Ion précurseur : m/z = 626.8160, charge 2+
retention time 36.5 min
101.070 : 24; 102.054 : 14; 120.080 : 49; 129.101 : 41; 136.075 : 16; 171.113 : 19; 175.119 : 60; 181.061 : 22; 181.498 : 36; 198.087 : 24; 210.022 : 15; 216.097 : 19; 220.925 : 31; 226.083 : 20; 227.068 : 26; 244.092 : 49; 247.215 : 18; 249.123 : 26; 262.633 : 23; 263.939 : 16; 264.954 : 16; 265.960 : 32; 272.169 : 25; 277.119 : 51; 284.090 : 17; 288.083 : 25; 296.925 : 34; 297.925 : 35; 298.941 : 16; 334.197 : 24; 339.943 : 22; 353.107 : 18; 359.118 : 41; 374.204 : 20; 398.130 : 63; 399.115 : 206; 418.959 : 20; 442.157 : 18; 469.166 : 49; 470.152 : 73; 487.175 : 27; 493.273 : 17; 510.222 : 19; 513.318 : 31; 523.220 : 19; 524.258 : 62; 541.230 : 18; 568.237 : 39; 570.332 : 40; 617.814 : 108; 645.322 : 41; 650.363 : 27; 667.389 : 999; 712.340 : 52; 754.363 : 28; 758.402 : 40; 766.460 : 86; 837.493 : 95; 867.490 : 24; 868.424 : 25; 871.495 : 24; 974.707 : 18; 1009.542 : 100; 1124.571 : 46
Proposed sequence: QDGDAVPGPAGIR (confidence 99%)
Intensity explained: 70%
Cleavages seen: 8 of 12
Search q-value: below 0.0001
Protein's organism: Toxoplasma gondii
Order taken from the database: G3-D4, P9-I12
Peak identities: 101.070 [a1], 171.113 [int. AV], 175.119 [y1], 216.097 [a2], 226.083 [b2-H2O], 227.068 [b2-NH3], 244.092 [b2], 284.090 [b3-NH3], 288.083 [int. DGD], 334.197 [y7++], 359.118 [int. DGDA], 398.130 [b4-H2O], 399.115 [b4-NH3], 469.166 [b5-H2O], 470.152 [b5-NH3], 487.175 [b5], 493.273 [int. PGPAGI], 513.318 [y5], 568.237 [b6-H2O], 570.332 [y6], 617.814 [parent-H2O++], 650.363 [y7-NH3], 667.389 [y7], 766.460 [y8], 837.493 [y9], 1009.542 [y11], 1124.571 [y12]

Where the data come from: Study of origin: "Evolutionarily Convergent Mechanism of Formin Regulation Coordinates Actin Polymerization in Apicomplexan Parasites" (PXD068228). The sample comes from Toxoplasma gondii ME49. Recorded for this sample: strain: ME49; extract: in-gel tryptic digest. The digestion used trypsin. Spectra from Orbitrap Eclipse.